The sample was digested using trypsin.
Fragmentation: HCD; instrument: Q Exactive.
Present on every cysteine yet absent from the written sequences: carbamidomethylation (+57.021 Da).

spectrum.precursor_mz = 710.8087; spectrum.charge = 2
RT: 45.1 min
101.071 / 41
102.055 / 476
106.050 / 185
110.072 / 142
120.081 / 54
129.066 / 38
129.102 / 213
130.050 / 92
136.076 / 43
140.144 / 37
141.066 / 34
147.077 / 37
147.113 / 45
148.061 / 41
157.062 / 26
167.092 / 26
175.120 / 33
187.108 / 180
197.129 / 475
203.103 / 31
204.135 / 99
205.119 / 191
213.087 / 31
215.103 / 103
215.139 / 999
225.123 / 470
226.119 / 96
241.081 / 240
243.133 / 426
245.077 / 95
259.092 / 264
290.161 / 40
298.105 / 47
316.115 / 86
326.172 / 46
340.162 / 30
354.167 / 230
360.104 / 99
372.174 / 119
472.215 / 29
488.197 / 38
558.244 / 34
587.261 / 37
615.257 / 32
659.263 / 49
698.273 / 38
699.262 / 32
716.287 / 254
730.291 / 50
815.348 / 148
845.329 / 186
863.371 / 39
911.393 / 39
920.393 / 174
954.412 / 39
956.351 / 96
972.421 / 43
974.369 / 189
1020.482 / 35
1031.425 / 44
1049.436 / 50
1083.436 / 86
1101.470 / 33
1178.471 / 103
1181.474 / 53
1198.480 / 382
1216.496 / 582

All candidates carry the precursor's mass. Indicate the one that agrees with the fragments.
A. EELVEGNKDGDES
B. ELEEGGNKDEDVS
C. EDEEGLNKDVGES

Best fit: B

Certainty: 0.99
Fragment assignments:
y(1) 106.050
y(2) 205.119
y(8) 863.371
y(9) 920.393
y(10) 1049.436
y(11) 1178.471
b(2) 243.133
b(3) 372.174
b(5) 558.244
b(6) 615.257
b(9) 972.421
b(10) 1101.470
b(11) 1216.496
y(2)-H2O 187.108
y(10)-H2O 1031.425
b(2)-H2O 225.123
b(3)-H2O 354.167
b(9)-H2O 954.412
b(11)-H2O 1198.480
a(1) 102.055
a(2) 215.139
DV internal 215.103
EE-H2O internal 241.081
DE internal 245.077
EE internal 259.092
EEG-H2O internal 298.105
EEG internal 316.115
DED internal 360.104
KDED internal 488.197